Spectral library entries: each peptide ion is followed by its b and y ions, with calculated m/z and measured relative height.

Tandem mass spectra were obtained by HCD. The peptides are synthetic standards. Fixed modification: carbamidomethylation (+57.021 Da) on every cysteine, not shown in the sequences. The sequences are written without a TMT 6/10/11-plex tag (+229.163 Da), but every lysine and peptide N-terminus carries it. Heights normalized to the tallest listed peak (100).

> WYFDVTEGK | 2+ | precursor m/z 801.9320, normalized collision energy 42
(376.276;32.0) y_1
(416.250;100.0) b_1
(433.297;65.0) y_2
(562.340;24.0) y_3
(579.313;44.0) b_2
(663.387;35.0) y_4
(726.381;14.0) b_3
(762.456;28.0) y_5
(841.408;89.0) b_4
(877.483;15.0) y_6
(940.477;12.0) b_5
(1024.551;13.0) y_7
(1041.524;4.0) b_6
(1170.567;2.0) b_7
(1187.615;12.0) y_8
(1227.588;2.0) b_8

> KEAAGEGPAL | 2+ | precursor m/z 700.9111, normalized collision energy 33
(203.139;3.0) y_2
(300.192;28.0) y_3
(357.213;17.0) y_4
(458.287;9.0) b_5++
(486.256;1.0) y_5
(522.808;68.0) b_6++
(543.277;3.0) y_6
(551.319;67.0) b_7++
(587.428;4.0) b_1
(599.845;29.0) b_8++
(614.314;1.0) y_7
(635.364;100.0) b_9++
(716.471;3.0) b_2
(787.508;3.0) b_3
(858.545;5.0) b_4
(915.566;4.0) b_5
(1044.609;11.0) b_6
(1101.630;11.0) b_7

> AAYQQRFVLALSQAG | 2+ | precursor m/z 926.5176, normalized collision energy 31
(275.135;10.0) y_3
(301.207;27.0) b_1
(362.167;7.0) y_4
(372.244;22.0) b_2
(535.308;8.0) b_3
(597.335;16.0) b_8++
(653.877;29.0) b_9++
(659.372;4.0) y_7
(663.366;8.0) b_4
(689.396;59.0) b_10++
(745.938;53.0) b_11++
(789.454;46.0) b_12++
(791.425;6.0) b_5
(853.483;100.0) b_13++
(889.002;75.0) b_14++
(1193.663;7.0) b_8
(1306.747;10.0) b_9
(1317.727;8.0) y_12
(1377.784;12.0) b_10
(1480.791;6.0) y_13
(1490.868;14.0) b_11
(1551.828;12.0) y_14
(1577.900;8.0) b_12